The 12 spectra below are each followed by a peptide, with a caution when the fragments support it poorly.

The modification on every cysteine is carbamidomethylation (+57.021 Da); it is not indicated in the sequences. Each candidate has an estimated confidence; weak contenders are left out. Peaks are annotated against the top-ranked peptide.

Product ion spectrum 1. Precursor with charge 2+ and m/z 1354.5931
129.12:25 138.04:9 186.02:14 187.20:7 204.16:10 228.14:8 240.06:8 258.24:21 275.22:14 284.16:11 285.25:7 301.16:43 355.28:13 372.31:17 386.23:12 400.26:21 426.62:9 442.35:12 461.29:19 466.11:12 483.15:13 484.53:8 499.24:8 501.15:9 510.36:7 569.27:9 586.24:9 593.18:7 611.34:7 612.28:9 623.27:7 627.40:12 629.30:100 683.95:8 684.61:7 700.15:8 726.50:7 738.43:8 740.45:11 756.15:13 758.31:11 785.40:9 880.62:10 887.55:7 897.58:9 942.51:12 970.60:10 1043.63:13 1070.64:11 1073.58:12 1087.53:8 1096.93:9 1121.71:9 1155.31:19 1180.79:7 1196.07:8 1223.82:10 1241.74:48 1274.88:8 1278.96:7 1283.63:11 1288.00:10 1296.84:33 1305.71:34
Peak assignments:
  275.22 y2
  461.29 y4
  629.30 y6
  758.31 y7
  887.55 y8
  1043.63 y9
  1241.74 y11
  1155.31 y19++
  186.02 b2
  301.16 b3
  400.26 b4
  499.24 b5
  627.40 b6
  942.51 b8
  1070.64 b9
  129.12 y1-H2O
  258.24 y2-NH3
  386.23 y3-H2O
  611.34 y6-H2O
  740.45 y7-H2O
  284.16 b3-NH3
  738.43 b7-H2O
  1283.63 b11-NH3
  372.31 a4
  612.28 y6-NH3 or y11-H2O++
  1305.71 precursor-H3PO4++
Call: GQDVVQEWQETS(+79.97)PTREEPAGEQK - high
Modifications: phosphorylation on S12
Calculated mass: 2707.1763 Da
Error: -1.7 ppm
Bond coverage: 14 of 22
Protein match: Microtubule-associated protein 1A (MAP1A, P78559)
Measured neutral mass: 2707.172 Da

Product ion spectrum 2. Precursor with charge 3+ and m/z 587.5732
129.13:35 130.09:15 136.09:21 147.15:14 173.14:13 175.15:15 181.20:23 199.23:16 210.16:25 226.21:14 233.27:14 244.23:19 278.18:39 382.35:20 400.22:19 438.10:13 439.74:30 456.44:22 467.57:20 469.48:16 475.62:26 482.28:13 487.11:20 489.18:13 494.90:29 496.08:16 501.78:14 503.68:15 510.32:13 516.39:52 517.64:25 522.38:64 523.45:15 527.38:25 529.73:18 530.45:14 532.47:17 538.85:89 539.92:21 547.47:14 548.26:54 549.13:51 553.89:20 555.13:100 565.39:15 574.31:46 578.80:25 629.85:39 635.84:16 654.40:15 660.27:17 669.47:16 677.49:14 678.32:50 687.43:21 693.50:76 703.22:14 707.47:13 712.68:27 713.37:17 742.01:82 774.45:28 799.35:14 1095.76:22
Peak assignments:
  175.15 y1
  400.22 y3
  487.11 y4
  244.23 y4++
  574.31 y5
  687.43 y6
  774.45 y7
  456.44 y8++
  1095.76 y10
  548.26 y10++
  629.85 y11++
  678.32 y12++
  669.47 y6-H2O or y12-H2O++
  555.13 precursor-H3PO4+++
  136.09 imm Y
Call: S(+79.97)AS(+79.97)PYPSHSLSSPQR - very high
Modifications: phosphorylation on S1 and phosphorylation on S3
Calculated mass: 1759.6968 Da
Error: +0.6 ppm
Bond coverage: 10 of 14
Protein match: Zinc finger CCCH domain-containing protein 13 (ZC3H13, Q5T200)
Measured neutral mass: 1759.698 Da

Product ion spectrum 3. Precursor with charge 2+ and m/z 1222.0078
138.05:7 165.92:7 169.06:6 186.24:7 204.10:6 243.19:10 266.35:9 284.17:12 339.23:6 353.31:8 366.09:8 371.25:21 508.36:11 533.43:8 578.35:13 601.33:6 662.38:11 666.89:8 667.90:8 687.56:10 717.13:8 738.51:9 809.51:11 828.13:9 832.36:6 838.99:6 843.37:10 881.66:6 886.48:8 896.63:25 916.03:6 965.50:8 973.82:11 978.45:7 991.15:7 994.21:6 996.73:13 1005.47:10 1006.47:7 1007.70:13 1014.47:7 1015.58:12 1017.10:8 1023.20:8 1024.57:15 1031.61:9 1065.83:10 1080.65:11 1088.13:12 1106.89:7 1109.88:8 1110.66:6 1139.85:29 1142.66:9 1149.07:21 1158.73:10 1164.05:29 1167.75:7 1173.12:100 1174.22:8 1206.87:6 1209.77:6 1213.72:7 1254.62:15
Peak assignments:
  371.25 y3
  508.36 y4
  738.51 y6
  809.51 y7
  896.63 y8
  1024.57 y9
  1254.62 y11
  186.24 b2
  1149.07 b20++
  353.31 y3-H2O
  1023.20 y18-H3PO4++
  169.06 b2-NH3
  533.43 b5-H3PO4
  662.38 b6-H3PO4
  843.37 b7-H2O
  978.45 b9-H3PO4
  1031.61 b19-H3PO4++
  284.17 b3-NH3 or y2
  1080.65 y19-H3PO4++ or b19++
  1173.12 precursor-H3PO4++
Call: GKDS(+79.97)YETSQLDDQSAETHSHK - moderate / GKDSYET(+79.97)SQLDDQSAETHSHK - very low / GKDSYETS(+79.97)QLDDQSAETHSHK - very low
Protein match: Osteopontin (SPP1, P10451)
Measured neutral mass: 2442.001 Da

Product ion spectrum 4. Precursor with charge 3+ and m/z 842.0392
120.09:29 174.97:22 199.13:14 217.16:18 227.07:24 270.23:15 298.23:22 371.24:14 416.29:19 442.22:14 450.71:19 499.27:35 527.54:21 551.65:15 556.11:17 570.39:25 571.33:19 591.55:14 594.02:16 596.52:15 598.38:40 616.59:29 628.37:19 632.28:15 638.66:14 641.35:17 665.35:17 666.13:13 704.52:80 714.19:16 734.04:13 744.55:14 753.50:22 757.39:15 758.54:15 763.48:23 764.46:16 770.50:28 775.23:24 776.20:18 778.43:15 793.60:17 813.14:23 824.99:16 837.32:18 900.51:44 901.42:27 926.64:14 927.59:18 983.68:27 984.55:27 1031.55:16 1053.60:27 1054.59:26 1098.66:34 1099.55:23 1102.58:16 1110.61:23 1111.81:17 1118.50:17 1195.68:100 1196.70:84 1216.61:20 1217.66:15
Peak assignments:
  371.24 y3
  442.22 y4
  499.27 y5
  570.39 y6
  641.35 y7
  770.50 y8
  1053.60 y11
  527.54 y11++
  1110.61 y12
  556.11 y12++
  591.55 y13++
  704.52 y15++
  926.64 y19-H2O++
  628.37 b7-H3PO4
  120.09 imm F
  1111.81 y12 isotope
Call: DS(+79.97)PSSTAFPFPEAGPGEEAAGAPVR - low / DSPSS(+79.97)TAFPFPEAGPGEEAAGAPVR - very low / DSPS(+79.97)STAFPFPEAGPGEEAAGAPVR - very low / DSPSST(+79.97)AFPFPEAGPGEEAAGAPVR - very low
Protein match: Formin-2 (FMN2, Q9NZ56)
Measured neutral mass: 2523.096 Da

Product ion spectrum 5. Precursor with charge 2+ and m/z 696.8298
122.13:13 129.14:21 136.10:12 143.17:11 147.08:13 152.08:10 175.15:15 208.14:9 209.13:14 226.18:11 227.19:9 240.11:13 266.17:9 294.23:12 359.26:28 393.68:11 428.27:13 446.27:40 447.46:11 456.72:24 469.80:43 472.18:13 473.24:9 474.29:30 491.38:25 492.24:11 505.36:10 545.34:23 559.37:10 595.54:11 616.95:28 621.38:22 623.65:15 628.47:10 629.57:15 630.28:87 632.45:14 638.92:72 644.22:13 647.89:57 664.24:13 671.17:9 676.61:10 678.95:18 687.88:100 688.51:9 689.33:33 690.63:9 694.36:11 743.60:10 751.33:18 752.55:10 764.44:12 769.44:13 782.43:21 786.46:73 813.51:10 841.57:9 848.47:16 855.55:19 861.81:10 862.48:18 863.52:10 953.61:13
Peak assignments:
  175.15 y1
  359.26 y3
  446.27 y4
  545.34 y5
  632.45 y6
  689.33 y7
  786.46 y8
  226.18 b2
  848.47 b8
  769.44 y8-NH3
  855.55 y9-H3PO4
  208.14 b2-H2O
  209.13 b2-NH3
  428.27 y4-H2O or y9-H3PO4++
  647.89 precursor-H3PO4++
  687.88 precursor-H2O++
  447.46 y4 isotope
Call: QPLTS(+79.97)PGSVSPSR - high
Modifications: phosphorylation on S5
Calculated mass: 1391.6446 Da
Error: +0.3 ppm
Bond coverage: 8 of 12
Protein match: Dematin (DMTN, Q08495)
Measured neutral mass: 1391.645 Da

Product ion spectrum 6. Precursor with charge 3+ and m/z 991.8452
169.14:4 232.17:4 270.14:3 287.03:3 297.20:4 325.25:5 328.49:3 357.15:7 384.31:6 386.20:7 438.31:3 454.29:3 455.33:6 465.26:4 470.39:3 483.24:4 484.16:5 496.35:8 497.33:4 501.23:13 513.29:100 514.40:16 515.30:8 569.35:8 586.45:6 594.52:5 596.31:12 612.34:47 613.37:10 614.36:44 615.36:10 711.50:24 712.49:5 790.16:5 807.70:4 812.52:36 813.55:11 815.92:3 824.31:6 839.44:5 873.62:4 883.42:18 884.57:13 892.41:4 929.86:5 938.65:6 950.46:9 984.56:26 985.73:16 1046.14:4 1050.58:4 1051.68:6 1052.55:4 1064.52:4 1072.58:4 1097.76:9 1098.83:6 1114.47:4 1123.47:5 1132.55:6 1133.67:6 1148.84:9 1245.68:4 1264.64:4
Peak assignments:
  232.17 y2
  513.29 y5
  612.34 y6
  711.50 y7
  812.52 y8
  883.42 y9
  984.56 y10
  1097.76 y11
  386.20 b5
  501.23 b6
  614.36 b7
  938.65 b10
  1051.68 b11
  1046.14 b20++
  496.35 y5-NH3
  1245.68 y24-H3PO4++
  297.20 b4-H2O
  483.24 b6-H2O
  596.31 b7-H2O
  1072.58 b21-H2O++
  514.40 y5 isotope
  613.37 y6 isotope
  615.36 b7 isotope
  712.49 y7 isotope
  813.55 y8 isotope
  884.57 y9 isotope
  985.73 y10 isotope
  1052.55 b11 isotope
  1098.83 y11 isotope
Call: VGSAADIPINISETDLS(+79.97)LLTATVVPPSGR - moderate / VGSAADIPINIS(+79.97)ETDLSLLTATVVPPSGR - very low / VGSAADIPINISET(+79.97)DLSLLTATVVPPSGR - very low
Protein match: Filamin-A (FLNA, P21333)
Measured neutral mass: 2972.514 Da

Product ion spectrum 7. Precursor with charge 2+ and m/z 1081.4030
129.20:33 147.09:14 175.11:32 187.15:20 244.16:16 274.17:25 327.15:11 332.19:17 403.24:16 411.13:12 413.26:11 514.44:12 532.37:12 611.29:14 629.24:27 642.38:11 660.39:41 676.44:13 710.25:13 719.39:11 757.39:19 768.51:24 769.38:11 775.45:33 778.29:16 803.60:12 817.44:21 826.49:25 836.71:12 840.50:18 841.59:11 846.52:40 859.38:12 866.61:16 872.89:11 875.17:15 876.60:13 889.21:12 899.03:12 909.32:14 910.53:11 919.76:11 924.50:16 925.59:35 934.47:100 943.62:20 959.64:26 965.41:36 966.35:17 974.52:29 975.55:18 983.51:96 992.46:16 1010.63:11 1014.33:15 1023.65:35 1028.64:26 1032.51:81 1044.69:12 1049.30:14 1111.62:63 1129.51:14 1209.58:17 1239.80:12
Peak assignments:
  175.11 y1
  274.17 y2
  532.37 y4
  660.39 y5
  775.45 y6
  846.52 y7
  959.64 y8
  866.61 y13++
  332.19 b3
  642.38 y5-H2O
  1028.64 y9-H3PO4
  1209.58 y10-H3PO4
  413.26 b4-H2O
  629.24 b6-H3PO4
  403.24 y3 or a4
  757.39 b7-H3PO4 or y6-H2O
  1032.51 precursor-H3PO4++
Call: TDDVS(+79.97)EKT(+79.97)S(+79.97)LADQEEVR - high
Modifications: phosphorylation on S5, phosphorylation on T8 and phosphorylation on S9
Calculated mass: 2160.7902 Da
Error: +0.6 ppm
Bond coverage: 9 of 16
Protein match: Phospholipid-transporting ATPase IA (ATP8A1, Q9Y2Q0)
Measured neutral mass: 2160.791 Da

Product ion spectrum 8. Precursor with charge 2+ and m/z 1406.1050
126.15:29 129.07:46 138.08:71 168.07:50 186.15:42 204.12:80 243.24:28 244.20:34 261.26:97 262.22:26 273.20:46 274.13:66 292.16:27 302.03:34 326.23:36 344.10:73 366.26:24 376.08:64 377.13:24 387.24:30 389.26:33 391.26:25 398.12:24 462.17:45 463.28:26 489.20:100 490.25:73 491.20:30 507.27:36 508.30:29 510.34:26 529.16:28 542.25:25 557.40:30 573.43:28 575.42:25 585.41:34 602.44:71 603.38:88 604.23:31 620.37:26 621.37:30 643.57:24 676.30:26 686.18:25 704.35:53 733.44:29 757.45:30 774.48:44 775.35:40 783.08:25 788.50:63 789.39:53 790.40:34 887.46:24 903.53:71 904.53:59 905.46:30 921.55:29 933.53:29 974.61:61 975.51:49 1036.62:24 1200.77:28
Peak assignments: -
Call: no confident match
Measured neutral mass: 2810.195 Da

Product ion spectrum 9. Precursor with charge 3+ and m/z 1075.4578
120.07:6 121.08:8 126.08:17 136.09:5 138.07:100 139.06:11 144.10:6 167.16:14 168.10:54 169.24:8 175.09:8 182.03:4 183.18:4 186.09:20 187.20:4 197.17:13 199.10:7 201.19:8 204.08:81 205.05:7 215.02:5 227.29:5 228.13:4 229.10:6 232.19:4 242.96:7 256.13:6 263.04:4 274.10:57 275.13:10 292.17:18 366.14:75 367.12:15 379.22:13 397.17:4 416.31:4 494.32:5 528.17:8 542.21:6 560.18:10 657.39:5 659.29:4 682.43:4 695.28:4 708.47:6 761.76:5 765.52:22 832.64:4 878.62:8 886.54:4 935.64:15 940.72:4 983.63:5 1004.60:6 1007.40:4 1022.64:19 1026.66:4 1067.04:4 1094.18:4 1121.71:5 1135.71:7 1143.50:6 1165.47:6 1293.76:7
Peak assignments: -
Call: no peptide assigned
Measured neutral mass: 3223.352 Da

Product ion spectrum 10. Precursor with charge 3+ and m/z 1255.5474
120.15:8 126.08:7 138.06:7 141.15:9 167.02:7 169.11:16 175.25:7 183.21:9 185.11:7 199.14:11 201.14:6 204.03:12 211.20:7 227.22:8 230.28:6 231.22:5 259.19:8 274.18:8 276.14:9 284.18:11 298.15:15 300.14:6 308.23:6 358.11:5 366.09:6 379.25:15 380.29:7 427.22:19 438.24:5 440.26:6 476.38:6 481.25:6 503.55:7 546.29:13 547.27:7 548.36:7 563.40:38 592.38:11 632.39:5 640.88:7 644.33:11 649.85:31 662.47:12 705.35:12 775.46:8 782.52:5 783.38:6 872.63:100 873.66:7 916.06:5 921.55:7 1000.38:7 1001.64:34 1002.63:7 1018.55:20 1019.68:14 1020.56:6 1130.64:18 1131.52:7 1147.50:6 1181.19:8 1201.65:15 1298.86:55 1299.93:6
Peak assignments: -
Call: none found
Measured neutral mass: 3763.620 Da

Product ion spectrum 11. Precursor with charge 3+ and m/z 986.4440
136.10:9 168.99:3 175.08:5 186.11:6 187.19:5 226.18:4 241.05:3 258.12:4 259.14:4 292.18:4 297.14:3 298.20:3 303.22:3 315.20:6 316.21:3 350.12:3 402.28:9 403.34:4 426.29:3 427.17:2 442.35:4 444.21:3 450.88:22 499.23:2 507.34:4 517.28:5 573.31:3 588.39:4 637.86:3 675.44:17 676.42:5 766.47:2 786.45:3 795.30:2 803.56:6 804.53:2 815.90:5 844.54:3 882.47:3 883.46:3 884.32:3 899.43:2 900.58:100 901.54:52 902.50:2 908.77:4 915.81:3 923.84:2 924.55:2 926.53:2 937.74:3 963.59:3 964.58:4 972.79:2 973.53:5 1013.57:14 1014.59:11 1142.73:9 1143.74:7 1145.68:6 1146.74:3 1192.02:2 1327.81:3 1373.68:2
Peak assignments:
  175.08 y1
  303.22 y2
  402.28 y3
  588.39 y5
  675.44 y6
  803.56 y7
  900.58 y8
  450.88 y8++
  1013.57 y9
  1142.73 y10
  1327.81 y12
  350.12 b3
  963.59 b8
  815.90 b13++
  844.54 b14++
  786.45 y7-NH3
  882.47 y8-H2O
  883.46 y8-NH3
  1145.68 b10-H3PO4
  573.31 b10-H3PO4++
  637.86 b11-H3PO4++
  136.10 imm Y
  804.53 y7 isotope
  901.54 y8 isotope
  1014.59 y9 isotope
  1143.74 y10 isotope
  1146.74 b10-H3PO4 isotope
Call: GEYQESLRS(+79.97)LEEEGQELPQSADVQR - moderate / GEYQES(+79.97)LRSLEEEGQELPQSADVQR - very low
Protein match: Nestin (NES, P48681)
Measured neutral mass: 2956.310 Da

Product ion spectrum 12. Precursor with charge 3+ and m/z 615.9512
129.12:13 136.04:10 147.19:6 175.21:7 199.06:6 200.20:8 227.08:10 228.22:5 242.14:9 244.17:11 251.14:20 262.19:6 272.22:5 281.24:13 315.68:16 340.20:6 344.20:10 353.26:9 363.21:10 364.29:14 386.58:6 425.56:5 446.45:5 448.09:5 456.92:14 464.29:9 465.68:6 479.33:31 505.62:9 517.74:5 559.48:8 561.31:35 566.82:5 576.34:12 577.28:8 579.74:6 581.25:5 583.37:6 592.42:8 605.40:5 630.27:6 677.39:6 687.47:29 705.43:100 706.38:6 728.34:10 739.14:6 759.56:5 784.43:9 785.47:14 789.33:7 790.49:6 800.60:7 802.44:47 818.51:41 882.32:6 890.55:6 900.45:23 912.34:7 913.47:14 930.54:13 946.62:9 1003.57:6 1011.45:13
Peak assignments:
  175.21 y1
  262.19 y2
  363.21 y3
  464.29 y4
  561.31 y5
  281.24 y5++
  728.34 y6
  785.47 y7
  900.45 y8
  251.14 b2
  364.29 b3
  479.33 b4
  576.34 b5
  705.43 b6
  353.26 b6++
  818.51 b7
  946.62 b8
  244.17 y2-H2O
  315.68 y6-H3PO4++
  802.44 y8-H3PO4
  930.54 y9-H3PO4
  1011.45 y9-NH3
  677.39 a6
  344.20 y7-H3PO4++ or b6-H2O++
  687.47 y7-H3PO4 or b6-H2O
  706.38 b6 isotope
Call: IHIDPEIQDGS(+79.97)PTTSR - very high
Modifications: phosphorylation on S11
Calculated mass: 1844.8306 Da
Error: +0.6 ppm
Bond coverage: 14 of 15
Protein match: PDZ and LIM domain protein 4 (PDLIM4, P50479)
Measured neutral mass: 1844.832 Da

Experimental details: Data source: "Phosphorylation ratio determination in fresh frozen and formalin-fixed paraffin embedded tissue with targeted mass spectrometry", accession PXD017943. The specimen is from Homo sapiens. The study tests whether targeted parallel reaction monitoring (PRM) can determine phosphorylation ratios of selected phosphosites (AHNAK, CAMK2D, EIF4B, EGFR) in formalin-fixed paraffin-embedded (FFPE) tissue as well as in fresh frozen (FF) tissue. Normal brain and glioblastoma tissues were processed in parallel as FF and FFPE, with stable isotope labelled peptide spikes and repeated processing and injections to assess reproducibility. Instrument of acquisition: Orbitrap Fusion Lumos. Expect fragment mass errors of up to 0.5 m/z.